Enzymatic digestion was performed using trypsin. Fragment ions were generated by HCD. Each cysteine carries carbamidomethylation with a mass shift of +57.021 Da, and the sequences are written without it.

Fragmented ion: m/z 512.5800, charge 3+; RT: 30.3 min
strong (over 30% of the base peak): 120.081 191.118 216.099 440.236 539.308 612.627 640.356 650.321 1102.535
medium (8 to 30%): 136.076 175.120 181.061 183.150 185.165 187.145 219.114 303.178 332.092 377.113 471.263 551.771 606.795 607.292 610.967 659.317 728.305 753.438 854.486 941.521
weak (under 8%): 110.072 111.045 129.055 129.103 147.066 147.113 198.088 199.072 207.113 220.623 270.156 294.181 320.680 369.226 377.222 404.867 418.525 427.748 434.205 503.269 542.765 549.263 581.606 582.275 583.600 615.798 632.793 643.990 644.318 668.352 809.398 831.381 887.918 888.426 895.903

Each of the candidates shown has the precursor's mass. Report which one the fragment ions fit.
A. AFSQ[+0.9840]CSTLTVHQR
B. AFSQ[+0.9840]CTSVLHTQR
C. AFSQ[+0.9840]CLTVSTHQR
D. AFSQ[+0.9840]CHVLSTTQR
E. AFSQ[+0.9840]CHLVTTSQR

AFSQ[+0.9840]CSTLTVHQR, listed as A. The counts of b and y ions that match are 17 for A, 9 for B, 9 for C, 7 for D and 7 for E.

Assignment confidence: probable
Ion assignments: 120.081 immonium F, 191.118 a2, 640.356 y5, 440.236 y3, 539.308 y4, 659.317 y11++, 753.438 y6, 175.120 y1, 941.521 y8, 219.114 b2, 854.486 y7, 303.178 y2, 607.292 y10-NH3++, 606.795 y10-H2O++, 471.263 y8++, 377.113 int SQ[+0.9840]C, 542.765 y9-NH3++, 427.748 y7++, 377.222 y6++, 110.072 immonium H, 615.798 y10++, 320.680 y5++, 220.623 y3++, 270.156 y4++